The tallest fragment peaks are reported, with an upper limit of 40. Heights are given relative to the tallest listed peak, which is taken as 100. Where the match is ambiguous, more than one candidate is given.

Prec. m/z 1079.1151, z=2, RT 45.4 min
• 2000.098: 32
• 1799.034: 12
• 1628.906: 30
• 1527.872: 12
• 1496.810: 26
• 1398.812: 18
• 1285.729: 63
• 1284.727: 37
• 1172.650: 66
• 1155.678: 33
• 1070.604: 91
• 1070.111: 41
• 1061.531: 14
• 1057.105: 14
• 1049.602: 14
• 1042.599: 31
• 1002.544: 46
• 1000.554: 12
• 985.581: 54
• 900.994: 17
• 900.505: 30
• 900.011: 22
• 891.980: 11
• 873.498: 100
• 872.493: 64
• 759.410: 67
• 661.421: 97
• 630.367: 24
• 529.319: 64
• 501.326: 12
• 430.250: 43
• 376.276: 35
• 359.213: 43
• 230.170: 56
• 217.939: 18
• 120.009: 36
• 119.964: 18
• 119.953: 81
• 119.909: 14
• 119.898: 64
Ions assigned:
376.276: y1 +K[TMT6plex]
661.421: y3 +RE
873.498: y5 +PD
1002.544: y6 +E
1172.650: y8 +GI
1285.729: y9 +L
1398.812: y10 +I
1527.872: y11 +E
1628.906: y12 +T
900.011: y14^2 +AV
359.213: b1 +[TMT6plex]-E
430.250: b2 +A
529.319: b3 +V
630.367: b4 +T
759.410: b5 +E
872.493: b6 +I
985.581: b7 +L
1042.599: b8 +G
1155.678: b9 +I
1284.727: b10 +E
1496.810: b12 +PD
501.326: a3
1070.111: prec-H2O^2
1070.604: prec-NH3^2
230.170: tag ion
900.505: y14^2+i
Candidates, best first: {"[TMT6plex]-EAVTEILGIEPDREK[TMT6plex]": "99%"}
PTMs: a TMT 6/10/11-plex tag on the N-terminus and a TMT 6/10/11-plex tag on K15 | Molecular formula: C89[13C]8H163N21[15N]2O31 | Theoretical neutral mass: 2156.2094 Da | Precursor error: +2.9 ppm | Bonds covered: 12 of 14 | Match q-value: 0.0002 | Precursor neutral mass: 2156.216 Da | Order not shown by the fragments: P11-D12, R13-E14

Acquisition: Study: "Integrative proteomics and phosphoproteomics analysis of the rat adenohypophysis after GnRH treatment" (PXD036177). The sample analysed here came from Rattus norvegicus. Sample conditions: material: adenohypophysis; multiplexed conditions: negative control and GnRH (gonadorelin) treated. Enzyme: trypsin. Note that the data were acquired on Q Exactive HF with HCD fragmentation.